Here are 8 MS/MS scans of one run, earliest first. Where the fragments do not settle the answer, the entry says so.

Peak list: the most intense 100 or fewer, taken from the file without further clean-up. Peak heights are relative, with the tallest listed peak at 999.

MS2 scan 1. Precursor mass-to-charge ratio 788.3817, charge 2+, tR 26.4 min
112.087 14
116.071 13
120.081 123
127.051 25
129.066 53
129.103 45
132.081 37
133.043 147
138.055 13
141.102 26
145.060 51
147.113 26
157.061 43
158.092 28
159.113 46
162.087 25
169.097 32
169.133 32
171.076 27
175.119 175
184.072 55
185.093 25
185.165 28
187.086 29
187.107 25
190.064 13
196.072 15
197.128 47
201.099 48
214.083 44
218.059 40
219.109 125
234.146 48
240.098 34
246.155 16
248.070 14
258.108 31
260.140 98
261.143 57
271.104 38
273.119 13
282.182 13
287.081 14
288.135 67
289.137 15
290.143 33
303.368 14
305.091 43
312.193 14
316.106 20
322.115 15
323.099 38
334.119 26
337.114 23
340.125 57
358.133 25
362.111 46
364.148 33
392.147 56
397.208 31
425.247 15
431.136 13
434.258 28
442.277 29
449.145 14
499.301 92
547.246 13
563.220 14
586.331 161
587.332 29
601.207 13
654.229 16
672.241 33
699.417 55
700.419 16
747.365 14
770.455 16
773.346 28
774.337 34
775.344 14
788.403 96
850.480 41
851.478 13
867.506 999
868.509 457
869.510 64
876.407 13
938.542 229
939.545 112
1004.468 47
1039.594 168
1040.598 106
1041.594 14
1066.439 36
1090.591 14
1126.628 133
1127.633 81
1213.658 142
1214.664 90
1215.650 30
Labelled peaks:
| m/z | ion |
|---|---|
| 112.087 | immonium R-NH3 |
| 127.051 | b2-H2O |
| 133.043 | immonium C(cam) |
| 141.102 | int. AP-CO |
| 145.060 | b2 |
| 158.092 | y1-NH3 |
| 169.097 | int. AP |
| 169.133 | int. PV-CO |
| 175.119 | y1 |
| 184.072 | b3-H2O |
| 190.064 | int. GC[Carbamidomethyl]-CO |
| 197.128 | int. PV |
| 218.059 | int. GC[Carbamidomethyl] |
| 246.155 | y2 |
| 248.070 | int. C[Carbamidomethyl]S |
| 282.182 | int. PAL |
| 287.081 | int. SGC[Carbamidomethyl]-H2O |
| 305.091 | int. SGC[Carbamidomethyl] |
| 334.119 | a4 |
| 362.111 | b4 |
| 425.247 | y4-NH3 |
| 431.136 | b5-H2O |
| 434.258 | y9++ |
| 442.277 | y4 |
| 449.145 | b5 |
| 499.301 | y5 |
| 586.331 | y6 |
| 587.332 | y6 iso1 |
| 699.417 | y7 |
| 700.419 | y7 iso1 |
| 770.455 | y8 |
| 850.480 | y9-NH3 |
| 851.478 | y9-NH3 iso1 |
| 867.506 | y9 |
| 868.509 | y9 iso1 |
| 869.510 | y9 iso2 |
| 938.542 | y10 |
| 939.545 | y10 iso1 |
| 1039.594 | y11 |
| 1040.598 | y11 iso1 |
| 1041.594 | y11 iso2 |
| 1126.628 | y12 |
| 1127.633 | y12 iso1 |
| 1213.658 | y13 |
| 1214.664 | y13 iso1 |
Top candidate: GSGC[Carbamidomethyl]SSTAPALSGPVAR isolated at M+1
Estimated confidence: high, 99%

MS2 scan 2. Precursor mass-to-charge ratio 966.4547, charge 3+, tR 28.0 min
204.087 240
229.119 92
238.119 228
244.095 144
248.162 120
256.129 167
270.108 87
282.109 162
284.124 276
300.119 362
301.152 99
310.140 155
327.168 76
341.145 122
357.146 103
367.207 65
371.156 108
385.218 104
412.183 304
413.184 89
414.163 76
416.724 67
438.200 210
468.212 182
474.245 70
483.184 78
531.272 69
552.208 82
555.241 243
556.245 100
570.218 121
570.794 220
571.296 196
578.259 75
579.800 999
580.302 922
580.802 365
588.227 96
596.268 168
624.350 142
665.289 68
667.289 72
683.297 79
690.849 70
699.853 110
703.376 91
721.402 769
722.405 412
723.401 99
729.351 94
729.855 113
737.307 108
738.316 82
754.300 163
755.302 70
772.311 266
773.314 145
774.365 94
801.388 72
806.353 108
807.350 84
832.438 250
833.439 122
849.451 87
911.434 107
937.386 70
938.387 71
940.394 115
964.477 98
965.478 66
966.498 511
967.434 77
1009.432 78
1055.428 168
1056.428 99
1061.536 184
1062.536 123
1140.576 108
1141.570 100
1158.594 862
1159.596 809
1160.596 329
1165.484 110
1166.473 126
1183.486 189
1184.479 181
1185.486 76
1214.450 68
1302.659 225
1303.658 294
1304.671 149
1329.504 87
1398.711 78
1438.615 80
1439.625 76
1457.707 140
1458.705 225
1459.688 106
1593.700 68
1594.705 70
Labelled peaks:
| m/z | ion |
|---|---|
| 238.119 | int. SPA-H2O |
| 244.095 | int. DQ |
| 248.162 | y2 |
| 256.129 | int. SPA |
| 270.108 | int. PGD |
| 282.109 | int. PSD-H2O |
| 284.124 | int. PAD |
| 300.119 | int. PSD |
| 310.140 | int. DPP |
| 341.145 | int. DQP |
| 357.146 | b4 |
| 367.207 | y3-H2O |
| 371.156 | int. SPAD |
| 385.218 | y3 |
| 412.183 | int. PADQ |
| 413.184 | int. PADQ iso1 |
| 414.163 | b5 |
| 416.724 | y8-NH3++ |
| 438.200 | int. PPDQ |
| 468.212 | int. PSPAD |
| 474.245 | int. PPAAH |
| 483.184 | b6-H2O |
| 531.272 | y10++ |
| 555.241 | int. PSAPSD |
| 556.245 | int. PSAPSD iso1 |
| 570.218 | b7-H2O |
| 570.794 | y11-H2O++ |
| 571.296 | y11-H2O++ iso1 |
| 579.800 | y11++ |
| 580.302 | y11++ iso1 |
| 580.802 | y11++ iso2 |
| 588.227 | b7 |
| 596.268 | int. PSPADQ |
| 624.350 | y6 |
| 721.402 | y7 |
| 722.405 | y7 iso1 |
| 729.351 | y14++ |
| 729.855 | y14++ iso1 |
| 754.300 | b9-H2O |
| 755.302 | b9-H2O iso1 |
| 772.311 | b9 |
| 773.314 | b9 iso1 |
| 832.438 | y8-NH3 |
| 833.439 | y8-NH3 iso1 |
| 849.451 | y8 |
| 940.394 | b11 |
| 964.477 | y9 |
| 965.478 | y9 iso1 |
| 1055.428 | b12 |
| 1056.428 | b12 iso1 |
| 1061.536 | y10 |
| 1062.536 | y10 iso1 |
| 1140.576 | y11-H2O |
| 1141.570 | y11-H2O iso1 |
| 1158.594 | y11 |
| 1159.596 | y11 iso1 |
| 1160.596 | y11 iso2 |
| 1165.484 | b13-H2O |
| 1166.473 | b13-NH3 |
| 1183.486 | b13 |
| 1438.615 | b16 |
| 1439.625 | b16 iso1 |
| 1457.707 | y14 |
| 1458.705 | y14 iso1 |
Top candidate: SPGDGSSPSPADQPSAPSDPPDQPPAAHTK isolated at M+2
Estimated confidence: fairly high, 95%

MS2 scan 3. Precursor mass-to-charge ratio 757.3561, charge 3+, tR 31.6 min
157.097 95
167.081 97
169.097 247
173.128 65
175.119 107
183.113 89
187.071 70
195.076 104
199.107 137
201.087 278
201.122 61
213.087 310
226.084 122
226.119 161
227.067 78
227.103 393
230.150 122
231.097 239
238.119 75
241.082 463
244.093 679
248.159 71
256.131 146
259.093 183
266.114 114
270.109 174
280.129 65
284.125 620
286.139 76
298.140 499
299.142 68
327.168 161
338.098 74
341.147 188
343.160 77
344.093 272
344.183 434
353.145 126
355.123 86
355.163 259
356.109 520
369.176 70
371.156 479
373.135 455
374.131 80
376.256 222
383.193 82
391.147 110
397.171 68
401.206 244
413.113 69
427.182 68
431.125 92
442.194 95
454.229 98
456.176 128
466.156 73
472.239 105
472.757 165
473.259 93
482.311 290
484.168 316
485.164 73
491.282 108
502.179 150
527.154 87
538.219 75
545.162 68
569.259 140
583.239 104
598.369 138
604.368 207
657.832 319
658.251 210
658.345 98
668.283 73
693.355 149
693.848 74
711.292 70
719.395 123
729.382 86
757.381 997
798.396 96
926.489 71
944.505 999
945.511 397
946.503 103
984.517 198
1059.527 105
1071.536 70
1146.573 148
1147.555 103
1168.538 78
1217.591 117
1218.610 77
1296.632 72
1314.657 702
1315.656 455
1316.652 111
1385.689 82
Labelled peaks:
| m/z | ion |
|---|---|
| 231.097 | a2 |
| 238.119 | int. PAS-H2O |
| 241.082 | b2-H2O |
| 256.131 | int. PAS |
| 259.093 | b2 |
| 266.114 | int. GPE-H2O |
| 280.129 | int. PEA-H2O |
| 284.125 | int. GPE |
| 286.139 | int. Q[Deamidated]VG |
| 298.140 | int. PEA |
| 299.142 | int. PEA iso1 |
| 327.168 | int. APAS |
| 341.147 | int. DPQ |
| 343.160 | int. NQ[Deamidated]V |
| 355.123 | b3-H2O |
| 355.163 | int. GPEA |
| 356.109 | b3-NH3 |
| 369.176 | int. EAPA |
| 371.156 | int. PASD |
| 373.135 | b3 |
| 376.256 | y3 |
| 383.193 | int. Q[Deamidated]VGP |
| 454.229 | int. PQDL |
| 456.176 | int. DPQD |
| 472.757 | y8++ |
| 473.259 | y8++ iso1 |
| 484.168 | b4-H2O |
| 491.282 | y4 |
| 502.179 | b4 |
| 569.259 | int. PQDLD |
| 583.239 | b5-H2O |
| 604.368 | y5 |
| 657.832 | y12++ |
| 693.355 | y13++ |
| 719.395 | y6 |
| 926.489 | y8-H2O |
| 944.505 | y8 |
| 945.511 | y8 iso1 |
| 1059.527 | y9 |
| 1146.573 | y10 |
| 1314.657 | y12 |
| 1315.656 | y12 iso1 |
| 1316.652 | y12 iso2 |
| 1385.689 | y13 |
Top candidate: EENQ[Deamidated]VGPEAPASDPQDLDTKK isolated at M+1
Estimated confidence: low, 60%
Could also be: EEN[Deamidated]QVGPEAPASDPQDLDTKK isolated at M+1 (very low, 30%)

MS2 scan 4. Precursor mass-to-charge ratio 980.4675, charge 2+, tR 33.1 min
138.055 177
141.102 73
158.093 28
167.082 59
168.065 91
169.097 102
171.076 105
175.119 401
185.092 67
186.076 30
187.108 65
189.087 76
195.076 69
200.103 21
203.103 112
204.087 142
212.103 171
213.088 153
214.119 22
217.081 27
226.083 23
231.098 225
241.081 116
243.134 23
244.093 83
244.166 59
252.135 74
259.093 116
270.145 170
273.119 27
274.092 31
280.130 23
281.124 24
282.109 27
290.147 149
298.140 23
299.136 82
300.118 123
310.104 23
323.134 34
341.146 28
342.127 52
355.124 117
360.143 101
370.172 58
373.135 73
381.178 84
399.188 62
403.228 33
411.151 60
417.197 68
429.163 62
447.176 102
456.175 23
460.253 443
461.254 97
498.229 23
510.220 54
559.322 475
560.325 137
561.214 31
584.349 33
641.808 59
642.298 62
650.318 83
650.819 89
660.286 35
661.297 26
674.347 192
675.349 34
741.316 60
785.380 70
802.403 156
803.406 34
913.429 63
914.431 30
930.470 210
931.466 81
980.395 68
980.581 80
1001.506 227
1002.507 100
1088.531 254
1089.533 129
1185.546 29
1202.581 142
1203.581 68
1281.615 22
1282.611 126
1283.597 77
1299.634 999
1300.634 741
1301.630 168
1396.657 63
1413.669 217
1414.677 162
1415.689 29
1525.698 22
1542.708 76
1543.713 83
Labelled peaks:
| m/z | ion |
|---|---|
| 158.093 | y1-NH3 |
| 169.097 | b2-H2O |
| 171.076 | int. ST-H2O |
| 175.119 | y1 |
| 187.108 | b2 |
| 189.087 | int. ST |
| 200.103 | int. AQ |
| 203.103 | int. TE-CO |
| 212.103 | int. NP |
| 213.088 | int. TE-H2O |
| 226.083 | int. EN-H2O |
| 231.098 | int. TE |
| 241.081 | int. EE-H2O |
| 244.093 | int. EN |
| 259.093 | int. EE |
| 270.145 | b3-H2O |
| 273.119 | y2-NH3 |
| 281.124 | int. PNS-H2O |
| 290.147 | y2 |
| 299.136 | int. PNS |
| 323.134 | int. ENP-H2O |
| 341.146 | int. ENP |
| 342.127 | int. TEE-H2O |
| 355.124 | int. EEN-H2O |
| 360.143 | int. TEE |
| 370.172 | int. PNSA |
| 373.135 | int. EEN |
| 399.188 | b4-H2O |
| 403.228 | y3 |
| 417.197 | b4 |
| 447.176 | int. STEE |
| 460.253 | y4 |
| 461.254 | y4 iso1 |
| 498.229 | int. PNSAQ |
| 559.322 | y5 |
| 560.325 | y5 iso1 |
| 641.808 | y12-NH3++ |
| 650.318 | y12++ |
| 650.819 | y12++ iso1 |
| 660.286 | b6 |
| 674.347 | y6 |
| 675.349 | y6 iso1 |
| 785.380 | y7-NH3 |
| 802.403 | y7 |
| 803.406 | y7 iso1 |
| 913.429 | y8-NH3 |
| 914.431 | y8-NH3 iso1 |
| 930.470 | y8 |
| 931.466 | y8 iso1 |
| 1001.506 | y9 |
| 1002.507 | y9 iso1 |
| 1088.531 | y10 |
| 1089.533 | y10 iso1 |
| 1185.546 | y11-NH3 |
| 1202.581 | y11 |
| 1203.581 | y11 iso1 |
| 1281.615 | y12-H2O |
| 1282.611 | y12-NH3 |
| 1299.634 | y12 |
| 1300.634 | y12 iso1 |
| 1301.630 | y12 iso2 |
| 1396.657 | y13-NH3 |
| 1413.669 | y13 |
| 1414.677 | y13 iso1 |
| 1415.689 | y13 iso2 |
| 1525.698 | y14-NH3 |
| 1542.708 | y14 |
| 1543.713 | y14 iso1 |
Top candidate: VSTEENPNSAQQDVGLDR isolated at M+1
Estimated confidence: high, 99%

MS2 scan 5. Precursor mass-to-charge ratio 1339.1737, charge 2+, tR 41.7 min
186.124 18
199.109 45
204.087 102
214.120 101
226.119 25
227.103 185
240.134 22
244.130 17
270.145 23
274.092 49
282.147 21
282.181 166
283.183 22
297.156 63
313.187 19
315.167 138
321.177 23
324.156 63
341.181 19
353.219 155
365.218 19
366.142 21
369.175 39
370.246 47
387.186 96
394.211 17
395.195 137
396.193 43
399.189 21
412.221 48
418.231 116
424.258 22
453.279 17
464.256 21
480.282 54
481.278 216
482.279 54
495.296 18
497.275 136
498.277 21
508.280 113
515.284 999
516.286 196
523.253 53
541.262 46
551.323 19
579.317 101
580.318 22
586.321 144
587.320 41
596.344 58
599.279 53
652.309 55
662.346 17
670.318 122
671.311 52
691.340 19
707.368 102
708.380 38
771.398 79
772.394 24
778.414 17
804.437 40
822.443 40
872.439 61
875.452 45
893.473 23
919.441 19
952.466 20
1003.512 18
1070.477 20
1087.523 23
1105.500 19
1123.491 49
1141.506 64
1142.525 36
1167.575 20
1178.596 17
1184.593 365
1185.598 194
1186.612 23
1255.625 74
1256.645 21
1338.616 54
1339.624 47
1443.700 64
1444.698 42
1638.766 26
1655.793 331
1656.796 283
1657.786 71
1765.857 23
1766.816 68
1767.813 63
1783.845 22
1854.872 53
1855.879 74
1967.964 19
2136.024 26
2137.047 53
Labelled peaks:
| m/z | ion |
|---|---|
| 186.124 | a3 |
| 199.109 | int. TP |
| 214.120 | b3 |
| 226.119 | int. QP |
| 227.103 | int. PE |
| 244.130 | int. AAT |
| 270.145 | int. ATP |
| 282.147 | int. PPS |
| 282.181 | int. PAL |
| 283.183 | int. PAL iso1 |
| 297.156 | b4-H2O |
| 313.187 | int. LAQ |
| 315.167 | b4 |
| 321.177 | y3 |
| 324.156 | int. PEP |
| 341.181 | int. AATP |
| 353.219 | int. PALA |
| 369.175 | int. PPSS |
| 394.211 | b5-H2O |
| 395.195 | int. PEPA |
| 399.189 | int. ATPE |
| 412.221 | b5 |
| 418.231 | y4 |
| 481.278 | int. PALAQ |
| 482.279 | int. PALAQ iso1 |
| 497.275 | y5-H2O |
| 498.277 | y5-H2O iso1 |
| 508.280 | int. PEPAL |
| 515.284 | y5 |
| 516.286 | y5 iso1 |
| 523.253 | b6-H2O |
| 541.262 | b6 |
| 579.317 | int. PEPALA |
| 580.318 | int. PEPALA iso1 |
| 586.321 | y6 |
| 587.320 | y6 iso1 |
| 670.318 | y15-NH3++ |
| 691.340 | b8-H2O |
| 771.398 | y8 |
| 772.394 | y8 iso1 |
| 804.437 | b9-H2O |
| 822.443 | b9 |
| 872.439 | y9 |
| 875.452 | b10-H2O |
| 893.473 | b10 |
| 919.441 | y20-NH3++ |
| 1003.512 | b11-H2O |
| 1087.523 | y12 |
| 1167.575 | y13-NH3 |
| 1184.593 | y13 |
| 1185.598 | y13 iso1 |
| 1255.625 | y14 |
| 1443.700 | y16 |
| 1444.698 | y16 iso1 |
| 1638.766 | y18-NH3 |
| 1655.793 | y18 |
| 1656.796 | y18 iso1 |
| 1657.786 | y18 iso2 |
| 1765.857 | y19-H2O |
| 1766.816 | y19-NH3 |
| 1767.813 | y19-NH3 iso1 |
| 1783.845 | y19 |
| 1854.872 | y20 |
| 1855.879 | y20 iso1 |
| 1967.964 | y21 |
Top candidate: AAATPEPALAQPDSTAPGGTTGQAPPSSK isolated at M+1
Estimated confidence: high, 99%

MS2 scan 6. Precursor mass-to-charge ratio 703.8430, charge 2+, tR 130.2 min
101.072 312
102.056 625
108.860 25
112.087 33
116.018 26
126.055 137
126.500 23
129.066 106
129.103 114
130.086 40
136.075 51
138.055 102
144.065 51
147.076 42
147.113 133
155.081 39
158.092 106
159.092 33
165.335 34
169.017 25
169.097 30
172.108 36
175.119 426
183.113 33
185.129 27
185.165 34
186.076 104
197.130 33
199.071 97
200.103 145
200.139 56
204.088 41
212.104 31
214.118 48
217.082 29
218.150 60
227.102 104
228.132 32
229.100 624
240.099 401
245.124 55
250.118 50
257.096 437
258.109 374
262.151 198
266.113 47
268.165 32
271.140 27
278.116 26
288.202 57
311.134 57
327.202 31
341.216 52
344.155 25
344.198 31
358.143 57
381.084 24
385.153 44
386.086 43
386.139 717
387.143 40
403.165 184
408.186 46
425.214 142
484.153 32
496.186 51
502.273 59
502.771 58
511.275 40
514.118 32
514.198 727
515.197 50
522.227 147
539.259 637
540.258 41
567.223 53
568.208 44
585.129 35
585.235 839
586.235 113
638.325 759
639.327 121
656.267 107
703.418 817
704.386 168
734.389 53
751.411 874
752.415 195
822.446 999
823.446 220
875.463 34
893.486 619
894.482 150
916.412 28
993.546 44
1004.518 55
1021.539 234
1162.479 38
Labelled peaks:
| m/z | ion |
|---|---|
| 101.072 | immonium Q |
| 102.056 | immonium E |
| 112.087 | immonium R-NH3 |
| 116.018 | a1 |
| 136.075 | immonium Y |
| 158.092 | y1-NH3 |
| 172.108 | int. QA-CO |
| 175.119 | y1 |
| 185.129 | int. AL |
| 200.103 | int. QA |
| 214.118 | int. VN |
| 229.100 | a2 |
| 240.099 | int. EQ-H2O |
| 245.124 | y2-NH3 |
| 250.118 | int. NY-CO |
| 257.096 | b2 |
| 258.109 | int. EQ |
| 262.151 | y2 |
| 271.140 | int. QAA |
| 278.116 | int. NY |
| 327.202 | int. LVN |
| 358.143 | a3 |
| 386.139 | b3 |
| 387.143 | b3 iso1 |
| 408.186 | y3-NH3 |
| 425.214 | y3 |
| 496.186 | b4-H2O |
| 502.273 | y9-H2O++ |
| 502.771 | y9-H2O++ iso1 |
| 511.275 | y9++ |
| 514.198 | b4 |
| 515.197 | b4 iso1 |
| 522.227 | y4-NH3 |
| 539.259 | y4 |
| 540.258 | y4 iso1 |
| 567.223 | b5-H2O |
| 568.208 | b5-NH3 |
| 585.235 | b5 |
| 586.235 | b5 iso1 |
| 638.325 | y5 |
| 639.327 | y5 iso1 |
| 656.267 | b6 |
| 734.389 | y6-NH3 |
| 751.411 | y6 |
| 752.415 | y6 iso1 |
| 822.446 | y7 |
| 823.446 | y7 iso1 |
| 893.486 | y8 |
| 894.482 | y8 iso1 |
| 1004.518 | y9-NH3 |
| 1021.539 | y9 |
Top candidate: C[Pyro-carbamidomethyl]LEQAALVNYSR
Estimated confidence: medium, 75%
Could also be: something else (very low, 25%)

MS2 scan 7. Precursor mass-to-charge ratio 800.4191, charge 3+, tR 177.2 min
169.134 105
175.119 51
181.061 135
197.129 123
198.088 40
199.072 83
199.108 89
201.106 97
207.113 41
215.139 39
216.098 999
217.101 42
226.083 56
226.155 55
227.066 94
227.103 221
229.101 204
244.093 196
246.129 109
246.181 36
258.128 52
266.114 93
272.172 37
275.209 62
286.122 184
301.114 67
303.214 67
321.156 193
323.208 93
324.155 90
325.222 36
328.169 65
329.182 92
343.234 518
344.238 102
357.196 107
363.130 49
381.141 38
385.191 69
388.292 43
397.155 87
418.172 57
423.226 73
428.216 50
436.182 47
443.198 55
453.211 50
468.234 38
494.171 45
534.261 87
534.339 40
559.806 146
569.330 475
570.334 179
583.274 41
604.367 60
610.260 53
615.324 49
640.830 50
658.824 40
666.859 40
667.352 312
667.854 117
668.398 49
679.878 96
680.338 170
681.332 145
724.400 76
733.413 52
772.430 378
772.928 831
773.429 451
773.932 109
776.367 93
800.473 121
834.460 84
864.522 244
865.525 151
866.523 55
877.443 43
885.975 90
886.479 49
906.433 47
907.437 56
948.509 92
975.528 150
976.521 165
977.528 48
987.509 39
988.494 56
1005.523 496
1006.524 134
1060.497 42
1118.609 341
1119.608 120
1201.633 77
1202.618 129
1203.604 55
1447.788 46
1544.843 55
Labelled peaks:
| m/z | ion |
|---|---|
| 216.098 | a2 |
| 217.101 | a2 iso1 |
| 226.083 | b2-H2O |
| 227.066 | b2-NH3 |
| 244.093 | b2 |
| 246.181 | y2 |
| 286.122 | int. GPM |
| 301.114 | b3 |
| 323.208 | int. PPK |
| 324.155 | int. PEP |
| 325.222 | y3-H2O |
| 328.169 | int. PMV |
| 343.234 | y3 |
| 344.238 | y3 iso1 |
| 381.141 | b4-NH3 |
| 385.191 | int. GPMV |
| 423.226 | int. VPEP |
| 569.330 | y5 |
| 570.334 | y5 iso1 |
| 610.260 | b6-H2O |
| 666.859 | y12-H2O++ |
| 667.352 | y12-NH3++ |
| 667.854 | y12-NH3++ iso1 |
| 668.398 | y6 |
| 724.400 | y13++ |
| 772.928 | y14++ |
| 773.429 | y14++ iso1 |
| 773.932 | y14++ iso2 |
| 864.522 | y8 |
| 865.525 | y8 iso1 |
| 866.523 | y8 iso2 |
| 877.443 | y16-NH3++ |
| 885.975 | y16++ |
| 886.479 | y16++ iso1 |
| 906.433 | b17-H2O++ |
| 1447.788 | y13 |
| 1544.843 | y14 |
Top candidate: DQGPMVPEPPKN[Deamidated]QDPVVPEPVK isolated at M+1
Estimated confidence: medium, 70%
Could also be: DQGPMVPEPPKNQ[Deamidated]DPVVPEPVK isolated at M+1 (very low, 15%); something else (very low, 15%)

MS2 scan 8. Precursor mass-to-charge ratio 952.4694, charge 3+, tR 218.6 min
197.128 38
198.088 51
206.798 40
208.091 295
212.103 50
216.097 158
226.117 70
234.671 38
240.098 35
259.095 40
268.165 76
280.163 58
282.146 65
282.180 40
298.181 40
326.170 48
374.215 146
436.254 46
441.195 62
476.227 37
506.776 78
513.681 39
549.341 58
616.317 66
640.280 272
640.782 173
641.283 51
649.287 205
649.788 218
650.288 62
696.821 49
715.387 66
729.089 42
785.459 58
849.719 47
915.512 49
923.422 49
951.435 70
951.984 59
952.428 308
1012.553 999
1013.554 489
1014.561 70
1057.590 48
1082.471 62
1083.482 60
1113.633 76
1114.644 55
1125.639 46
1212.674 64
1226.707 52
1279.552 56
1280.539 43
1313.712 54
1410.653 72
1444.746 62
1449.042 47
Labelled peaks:
| m/z | ion |
|---|---|
| 198.088 | int. NT-H2O |
| 216.097 | int. NT |
| 476.227 | b8++ |
| 506.776 | y9++ |
| 616.317 | y5 |
| 640.280 | b11-H2O++ |
| 640.782 | b11-H2O++ iso1 |
| 641.283 | b11-H2O++ iso2 |
| 649.287 | b11++ |
| 649.788 | b11++ iso1 |
| 650.288 | b11++ iso2 |
| 696.821 | b12-H2O++ |
| 715.387 | y6 |
| 915.512 | y8 |
| 1012.553 | y9 |
| 1013.554 | y9 iso1 |
| 1014.561 | y9 iso2 |
| 1082.471 | b9 |
| 1083.482 | b9 iso1 |
| 1125.639 | y10 |
| 1212.674 | y11 |
| 1279.552 | b11-H2O |
| 1280.539 | b11-NH3 |
| 1313.712 | y12 |
| 1410.653 | b12 |
| 1444.746 | y13 |
Top candidate: RDAC[Carbamidomethyl]FTSLMNTLMTSLPSLVQQQGR isolated at M+1
Estimated confidence: fairly high, 90%

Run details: The analysed material came from Felis catus. Resource study building a PeptideAtlas of the domestic cat proteome from immortalized feline cell lines, several tissues and serum using DDA proteomics. Tissues come from a single healthy cat, acquired as technical replicate runs; the aim is identification coverage, not comparison between groups. Tissue homogenized in 8 M urea, reduced (TCEP), alkylated (iodoacetamide), trypsin digested, C18 cleaned; nanoLC DDA on Q Exactive HF, mostly 4 h gradients, three replicate runs per tissue. Protein digestion was performed with trypsin. Peptides were fragmented with HCD and the spectra were recorded on Q Exactive HF.